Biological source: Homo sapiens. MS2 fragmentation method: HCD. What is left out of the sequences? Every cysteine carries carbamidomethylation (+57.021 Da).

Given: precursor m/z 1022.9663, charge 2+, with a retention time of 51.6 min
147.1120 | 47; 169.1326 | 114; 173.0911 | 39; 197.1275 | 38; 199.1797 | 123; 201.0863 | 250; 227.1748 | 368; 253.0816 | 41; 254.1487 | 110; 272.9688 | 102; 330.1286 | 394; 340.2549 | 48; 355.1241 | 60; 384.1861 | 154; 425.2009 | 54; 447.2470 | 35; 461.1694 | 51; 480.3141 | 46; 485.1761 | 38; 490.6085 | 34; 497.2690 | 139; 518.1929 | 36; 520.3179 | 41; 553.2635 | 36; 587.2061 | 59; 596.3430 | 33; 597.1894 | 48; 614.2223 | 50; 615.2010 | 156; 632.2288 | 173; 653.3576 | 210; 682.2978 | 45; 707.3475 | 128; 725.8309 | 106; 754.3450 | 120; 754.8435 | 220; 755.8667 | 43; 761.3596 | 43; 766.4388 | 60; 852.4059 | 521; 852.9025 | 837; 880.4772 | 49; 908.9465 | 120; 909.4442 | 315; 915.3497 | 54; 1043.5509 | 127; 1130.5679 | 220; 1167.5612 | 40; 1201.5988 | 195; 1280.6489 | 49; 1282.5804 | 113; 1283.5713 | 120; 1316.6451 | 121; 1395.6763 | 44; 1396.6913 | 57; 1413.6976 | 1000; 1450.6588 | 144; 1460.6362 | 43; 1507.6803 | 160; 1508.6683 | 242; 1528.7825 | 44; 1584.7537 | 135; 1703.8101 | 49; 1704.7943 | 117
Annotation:
y3 384.1861
y4 497.2690
y5 596.3430
y6 653.3576
y7 766.4388
y8 880.4772
y9 1043.5509
y10 1130.5679
y11 1201.5988
y12 1316.6451
y13 1413.6976
y13(2+) 707.3475
y15 1584.7537
b2 201.0863
b3 330.1286
b4 461.1694
b5 518.1929
b6 632.2288
b9 915.3497
y13-H2O 1395.6763
y13-NH3 1396.6913
y14-NH3(2+) 755.8667
b6-H2O 614.2223
b6-NH3 615.2010
a2 173.0911
Sequence: AEEMGNPDASYNLGVLHLD [near certain]
Mass error: -1.3 ppm; Bond coverage: 15 of 18; From protein: Protein sel-1 homolog 3 (SEL1L3, Q68CR1); Taxon: Homo sapiens; Measured neutral mass: 2043.918 Da